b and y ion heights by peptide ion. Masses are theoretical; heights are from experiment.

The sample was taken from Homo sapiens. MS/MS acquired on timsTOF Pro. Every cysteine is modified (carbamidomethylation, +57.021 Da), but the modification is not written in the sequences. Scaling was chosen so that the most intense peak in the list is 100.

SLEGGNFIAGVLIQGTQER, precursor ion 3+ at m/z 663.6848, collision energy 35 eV
[387.187, 5] <b4>
[533.268, 61] <y4>
[590.289, 31] <y5>
[705.320, 39] <b7>
[718.348, 100] <y6>
[818.404, 20] <b8>
[830.444, 49] <y16^2>
[831.432, 43] <y7>
[944.516, 19] <y8>
[946.463, 19] <b10>
[951.508, 36] <y18^2>
[1045.531, 28] <b11>
[1100.606, 54] <y10>
[1158.615, 26] <b12>
[1171.643, 35] <y11>

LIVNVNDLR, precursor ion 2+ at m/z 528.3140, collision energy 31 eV
[288.203, 64] <y2>
[326.244, 33] <b3>
[517.273, 53] <y4>
[539.355, 33] <b5>
[616.341, 40] <y5>
[730.384, 77] <y6>
[829.453, 100] <y7>
[942.537, 30] <y8>

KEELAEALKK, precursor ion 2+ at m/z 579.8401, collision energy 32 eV
[258.145, 55] <b2>
[388.292, 66] <y3>
[459.329, 59] <y4>
[500.271, 80] <b4>
[588.372, 100] <y5>
[659.409, 61] <y6>
[700.351, 47] <b6>
[771.388, 47] <b7>
[772.493, 66] <y7>
[884.472, 75] <b8>
[901.535, 98] <y8>
[1012.567, 56] <b9>
[1030.578, 76] <y9>

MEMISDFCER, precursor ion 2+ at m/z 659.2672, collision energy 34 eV
[261.090, 55] <b2>
[392.131, 73] <b3>
[464.192, 13] <y3>
[611.261, 95] <y4>
[726.288, 73] <y5>
[813.320, 34] <y6>
[926.404, 100] <y7>
[1057.444, 60] <y8>
[1186.487, 26] <y9>

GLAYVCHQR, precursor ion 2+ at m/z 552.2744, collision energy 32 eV
[405.213, 26] <b4>
[440.236, 58] <y3>
[600.267, 100] <y4>
[699.336, 85] <y5>
[862.399, 49] <y6>
[933.436, 51] <y7>

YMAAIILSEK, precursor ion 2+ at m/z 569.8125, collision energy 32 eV
[295.111, 27] <b2>
[363.187, 23] <y3>
[366.148, 27] <b3>
[437.185, 13] <b4>
[476.271, 20] <y4>
[550.269, 19] <b5>
[589.356, 21] <y5>
[702.440, 36] <y6>
[773.477, 60] <y7>
[844.514, 100] <y8>
[975.554, 40] <y9>